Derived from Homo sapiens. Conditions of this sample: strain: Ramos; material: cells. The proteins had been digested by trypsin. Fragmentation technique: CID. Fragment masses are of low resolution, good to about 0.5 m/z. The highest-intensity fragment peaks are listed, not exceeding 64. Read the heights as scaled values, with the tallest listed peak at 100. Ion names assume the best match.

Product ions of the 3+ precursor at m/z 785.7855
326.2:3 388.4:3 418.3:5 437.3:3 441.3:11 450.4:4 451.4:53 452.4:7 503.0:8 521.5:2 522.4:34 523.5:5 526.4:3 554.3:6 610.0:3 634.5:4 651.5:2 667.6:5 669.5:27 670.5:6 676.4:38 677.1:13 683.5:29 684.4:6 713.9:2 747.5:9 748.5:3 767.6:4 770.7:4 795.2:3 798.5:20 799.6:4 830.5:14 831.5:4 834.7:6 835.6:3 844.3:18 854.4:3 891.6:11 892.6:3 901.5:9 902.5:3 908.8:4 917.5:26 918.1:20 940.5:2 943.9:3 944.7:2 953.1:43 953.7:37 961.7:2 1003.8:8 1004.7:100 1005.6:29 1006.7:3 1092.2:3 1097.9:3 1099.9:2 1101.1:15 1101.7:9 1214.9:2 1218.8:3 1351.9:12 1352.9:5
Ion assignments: 451.4 is y1; 522.4 is y2; 669.5 is y3; 798.5 is y4; 1351.9 is y9; 676.4 is y9++; 418.3 is b1; 634.5 is b3; 747.5 is b4; 891.6 is b6; 1004.7 is b7; 1101.7 is b8; 1214.9 is b9; 844.3 is b13++; 953.1 is b15++; 651.5 is y3-H2O; 452.4 is y1 isotope; 523.5 is y2 isotope; 670.5 is y3 isotope; 748.5 is b4 isotope; 799.6 is y4 isotope; 892.6 is b6 isotope; 1005.6 is b7 isotope; 1352.9 is y9 isotope
Assignment: [TMTpro]-LSEISGIPLDDIEFAK[TMTpro]
Certainty: very strong, 99%
Chemical formula: C95[13C]14H177N19[15N]4O33
Theoretical neutral mass: 2354.3230 Da
Mass error: +4.9 ppm
Source protein: Ubiquitin carboxyl-terminal hydrolase 47 (USP47, Q96K76)
Position in protein: 1259-1274
Taxon: Homo sapiens
Residues whose order the peaks leave open: S2-E3, S5-G6, D10-I12